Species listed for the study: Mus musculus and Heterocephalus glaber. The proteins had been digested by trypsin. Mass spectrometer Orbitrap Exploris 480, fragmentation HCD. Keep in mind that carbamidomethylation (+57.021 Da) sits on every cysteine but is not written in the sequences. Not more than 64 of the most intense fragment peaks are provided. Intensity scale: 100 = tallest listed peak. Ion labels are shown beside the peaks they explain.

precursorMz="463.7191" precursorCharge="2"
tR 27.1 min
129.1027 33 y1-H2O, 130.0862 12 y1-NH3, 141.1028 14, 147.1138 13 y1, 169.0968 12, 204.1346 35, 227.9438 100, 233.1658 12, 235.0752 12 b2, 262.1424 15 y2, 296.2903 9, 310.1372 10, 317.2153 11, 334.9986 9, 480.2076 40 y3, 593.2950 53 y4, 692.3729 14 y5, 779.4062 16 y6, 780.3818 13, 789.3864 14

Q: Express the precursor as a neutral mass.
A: It comes to 925.424 Da, via (m/z − 1.00728) × 2.

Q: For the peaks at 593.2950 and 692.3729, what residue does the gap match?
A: A residue mass of 99.0684, that of valine (V), matches the observed gap of 99.0779.

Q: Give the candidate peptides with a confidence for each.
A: M[+15.9949]SVIW[+31.9898]DK
P(correct): 90%
Alternatives: nothing close

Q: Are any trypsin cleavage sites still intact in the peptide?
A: None.

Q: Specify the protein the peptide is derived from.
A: Dihydropyrimidinase-related protein 2 (Dpysl2, O08553, Mus musculus), residues 362 to 368 (not unique: other genes encoding it, 4).

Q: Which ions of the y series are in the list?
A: y1, y2, y3, y4, y5 and y6.